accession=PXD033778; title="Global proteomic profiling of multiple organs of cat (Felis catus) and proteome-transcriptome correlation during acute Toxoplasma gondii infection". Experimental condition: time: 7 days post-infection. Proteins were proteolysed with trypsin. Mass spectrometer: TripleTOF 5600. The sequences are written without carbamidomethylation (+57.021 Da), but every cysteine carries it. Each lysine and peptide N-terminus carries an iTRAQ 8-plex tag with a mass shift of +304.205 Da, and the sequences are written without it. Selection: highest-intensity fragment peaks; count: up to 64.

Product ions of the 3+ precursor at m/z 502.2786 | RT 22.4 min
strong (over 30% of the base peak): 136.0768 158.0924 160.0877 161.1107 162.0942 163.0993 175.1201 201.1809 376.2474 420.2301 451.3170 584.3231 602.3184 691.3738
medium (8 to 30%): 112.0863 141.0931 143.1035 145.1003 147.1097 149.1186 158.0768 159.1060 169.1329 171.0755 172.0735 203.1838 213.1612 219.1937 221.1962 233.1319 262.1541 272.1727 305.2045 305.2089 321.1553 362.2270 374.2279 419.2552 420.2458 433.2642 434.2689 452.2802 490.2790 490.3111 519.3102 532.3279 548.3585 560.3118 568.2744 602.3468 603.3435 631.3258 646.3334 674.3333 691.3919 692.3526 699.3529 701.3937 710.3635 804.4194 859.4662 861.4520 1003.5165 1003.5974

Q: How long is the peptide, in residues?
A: 11 residues long.

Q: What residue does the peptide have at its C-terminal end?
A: R, arginine.

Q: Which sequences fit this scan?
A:
* ANSNLVLQADR (0.95)

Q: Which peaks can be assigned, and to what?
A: imm R-NH3 112.0863, y1-NH3 158.0924, y1 175.1201, b1 376.2474, y5-H2O 584.3231, y5 602.3184, b4-NH3 674.3333, b4 691.3738, y6 701.3937